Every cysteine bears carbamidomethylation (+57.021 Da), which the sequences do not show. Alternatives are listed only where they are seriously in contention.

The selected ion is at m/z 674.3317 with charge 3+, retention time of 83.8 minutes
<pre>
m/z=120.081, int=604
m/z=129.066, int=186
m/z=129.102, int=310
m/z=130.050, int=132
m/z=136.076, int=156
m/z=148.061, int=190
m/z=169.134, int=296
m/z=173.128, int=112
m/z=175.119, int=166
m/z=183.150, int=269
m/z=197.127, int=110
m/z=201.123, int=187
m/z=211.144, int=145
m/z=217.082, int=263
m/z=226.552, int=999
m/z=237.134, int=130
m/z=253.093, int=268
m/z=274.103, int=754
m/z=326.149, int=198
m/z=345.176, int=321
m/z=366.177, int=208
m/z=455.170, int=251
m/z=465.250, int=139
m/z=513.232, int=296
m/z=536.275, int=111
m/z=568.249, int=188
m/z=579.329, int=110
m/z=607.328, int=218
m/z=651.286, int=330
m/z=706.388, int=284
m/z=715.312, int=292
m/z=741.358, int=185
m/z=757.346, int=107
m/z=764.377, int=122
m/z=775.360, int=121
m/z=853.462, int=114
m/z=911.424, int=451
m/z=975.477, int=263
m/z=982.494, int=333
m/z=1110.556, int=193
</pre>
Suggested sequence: AGIDIHVFEQPVAMHDIE (0.99)
Modified residues: none | Molecular formula: C90H137N23O28S | Mass error: +0.4 ppm | Bonds covered: 10 of 17 | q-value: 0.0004 | Protein: Dipeptide epimerase (CBS1_07575, A0ABX5QT33) | Residues: 208-225 | Measured neutral mass: 2019.973 Da | Specificity: one end was not made by the enzyme | Order taken from the database: I3-H6, P11-V12, A13-M14, H15-I17
Fragment assignments:
120.081: imm(F)
129.066: b(2)
130.050: y(1)-H2O
148.061: y(1)
366.177: internal DIH
455.170: internal AMHD
465.250: internal DIHV
513.232: y(4)
579.329: a(6)
607.328: b(6)
706.388: b(7)
715.312: y(6)
853.462: b(8)
911.424: y(8)
975.477: y(17)++
982.494: b(9)
1110.556: b(10)

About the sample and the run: The sample under study is from Fervidobacterium changbaicum. Bead-beating protein extraction, short SDS-PAGE migration, single band excision, cysteine alkylation, trypsin digestion; Exploris 480 data-dependent acquisition, label-free spectral counting. Digestion of the proteins employed trypsin. Note that the instrument was Orbitrap Exploris 480.